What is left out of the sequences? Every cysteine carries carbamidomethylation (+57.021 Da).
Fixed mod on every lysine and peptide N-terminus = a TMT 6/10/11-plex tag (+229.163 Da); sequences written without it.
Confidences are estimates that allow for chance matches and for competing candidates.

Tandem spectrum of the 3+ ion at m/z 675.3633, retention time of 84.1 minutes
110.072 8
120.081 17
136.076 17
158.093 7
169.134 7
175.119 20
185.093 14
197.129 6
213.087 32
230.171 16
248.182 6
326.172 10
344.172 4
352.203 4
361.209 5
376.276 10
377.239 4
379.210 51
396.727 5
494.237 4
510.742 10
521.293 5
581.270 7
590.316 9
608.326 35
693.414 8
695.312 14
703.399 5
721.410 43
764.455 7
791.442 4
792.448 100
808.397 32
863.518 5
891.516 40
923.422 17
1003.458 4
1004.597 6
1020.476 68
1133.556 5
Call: FGSSLAVLPDLNSDGFR (prob. 0.99)
Error: +5.1 ppm
Measured neutral mass: 2023.068 Da
Order not fixed by the main ion series: G2-S3, G15-F16
What each peak is: {"120.081": "imm F", "158.093": "y1-NH3", "175.119": "y1", "185.093": "int. PD-CO", "213.087": "int. PD", "230.171": "whole tag", "326.172": "int. LPD", "377.239": "b1", "379.210": "y3", "494.237": "y4", "510.742": "y9^2", "521.293": "b3", "581.270": "y5", "590.316": "b4-H2O", "608.326": "b4", "693.414": "a5", "695.312": "y6", "703.399": "b5-H2O", "721.410": "b5", "764.455": "a6", "792.448": "b6", "808.397": "y7", "863.518": "a7", "891.516": "b7", "923.422": "y8", "1003.458": "y9-NH3", "1004.597": "b8", "1020.476": "y9", "1133.556": "y10"}

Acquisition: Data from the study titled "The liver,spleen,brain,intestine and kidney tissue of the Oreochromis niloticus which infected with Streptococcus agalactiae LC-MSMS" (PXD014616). Sample species: Oreochromis niloticus niloticus. Nile tilapia were infected with a virulent Streptococcus agalactiae strain (HN016) or its attenuated passage-derived strain (YM001), alongside uninfected controls, to study how the pathogen causes acute meningitis. Host tissues were analysed by TMT-labelled quantitative proteomics with high-pH peptide fractionation. Conditions of this sample: fraction: 5. The peptides result from digestion with trypsin. Instrument used: Q Exactive. Fragmentation used: HCD.